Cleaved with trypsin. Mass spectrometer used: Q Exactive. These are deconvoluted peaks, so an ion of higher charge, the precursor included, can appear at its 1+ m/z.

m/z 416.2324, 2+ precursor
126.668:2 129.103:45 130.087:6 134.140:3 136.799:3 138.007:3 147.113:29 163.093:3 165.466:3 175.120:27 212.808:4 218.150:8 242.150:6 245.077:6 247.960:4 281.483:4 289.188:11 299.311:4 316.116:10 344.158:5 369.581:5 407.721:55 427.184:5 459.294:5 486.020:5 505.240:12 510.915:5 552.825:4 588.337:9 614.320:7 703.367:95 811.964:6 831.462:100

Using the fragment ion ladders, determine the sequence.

The neutral mass calculated from the precursor m/z 416.2324 and charge 2+ is 830.450 Da.

y ladder (C-terminus first), start = water + proton (19.018):
y1 147.113: +128.095 = K
y2 218.150: +71.037 = A
y3 289.188: +71.038 = A
y5 459.294: +170.106 = a gap that may be A + V, or G + L/I (this step gives no order)
y6 588.337: +129.043 = E
y7 703.367: +115.030 = D
Taking the last y ion from MH+ leaves 128.09 = K

Together the steps give KDE{170.106}AAK, with each open stretch written as its mass.

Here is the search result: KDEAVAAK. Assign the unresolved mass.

AV accounts for the 170.106 gap (calc. 170.106).
Total: 830.450 Da calculated, 830.450 Da from the precursor.

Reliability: almost certain, 99%
What each peak is: y1-H2O at 129.103 | y1-NH3 at 130.087 | y1 at 147.113 | y2 at 218.150 | internal AVA at 242.150 | internal DE at 245.077 | y3 at 289.188 | internal DEA at 316.116 | parent-NH3++ at 407.721 | b4-NH3 at 427.184 | y5 at 459.294 | y6 at 588.337 | b6 at 614.320 | y7 at 703.367 | parent at 831.462